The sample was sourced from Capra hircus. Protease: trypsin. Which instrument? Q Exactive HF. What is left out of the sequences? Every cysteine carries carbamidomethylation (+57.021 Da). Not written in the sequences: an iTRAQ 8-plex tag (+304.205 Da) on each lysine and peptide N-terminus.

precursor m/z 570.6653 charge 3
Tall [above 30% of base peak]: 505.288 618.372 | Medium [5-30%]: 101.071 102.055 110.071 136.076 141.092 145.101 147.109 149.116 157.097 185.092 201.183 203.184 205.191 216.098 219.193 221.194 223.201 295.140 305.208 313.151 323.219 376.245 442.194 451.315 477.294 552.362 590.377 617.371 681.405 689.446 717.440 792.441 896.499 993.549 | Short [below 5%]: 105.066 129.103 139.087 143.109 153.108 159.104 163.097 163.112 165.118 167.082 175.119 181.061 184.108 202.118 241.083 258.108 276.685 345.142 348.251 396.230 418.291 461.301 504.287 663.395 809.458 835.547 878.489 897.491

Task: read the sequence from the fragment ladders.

From precursor m/z 570.6653 and charge 3+, the neutral mass comes to 1708.974 Da.

Series: y; read from: C-terminus; start: water plus a proton (19.018):
y1 451.315: +432.297 = K(+304.21)
y2 552.362: +101.047 = T
y3 681.405: +129.043 = E
y4 809.458: +128.053 = Q
y5 896.499: +87.041 = S
y6 993.549: +97.050 = P
Taking the last y ion from MH+ leaves 716.43 = a gap (residues unknown)

We read the b series from the N-terminus, starting from a proton (1.007):
b1 376.245: +375.238 = A with the terminal +304.21
b2 505.288: +129.043 = E
b3 618.372: +113.084 = L/I
b4 717.440: +99.068 = V

The matched peptide reads AELVPSQETK and has a calculated mass of 1708.982 Da. The steps do not tell L from I, so the letters chosen there are not shown by the ladders.

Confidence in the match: 0.99
Interpreted peaks: 101.071 imm(Q), 102.055 imm(E), 157.097 PS-CO internal, 167.082 PS-H2O internal, 185.092 PS internal, 216.098 SQ internal, 258.108 QE internal, 276.685 y2^2, 295.140 PSQ-H2O internal, 313.151 PSQ internal, 348.251 a1, 376.245 b1, 396.230 y4-H2O^2, 442.194 PSQE internal, 451.315 y1, 477.294 a2, 505.288 b2, 552.362 y2, 590.377 a3, 618.372 b3, 663.395 y3-H2O, 681.405 y3, 689.446 a4, 717.440 b4, 792.441 y4-NH3, 809.458 y4, 878.489 y5-H2O, 896.499 y5, 993.549 y6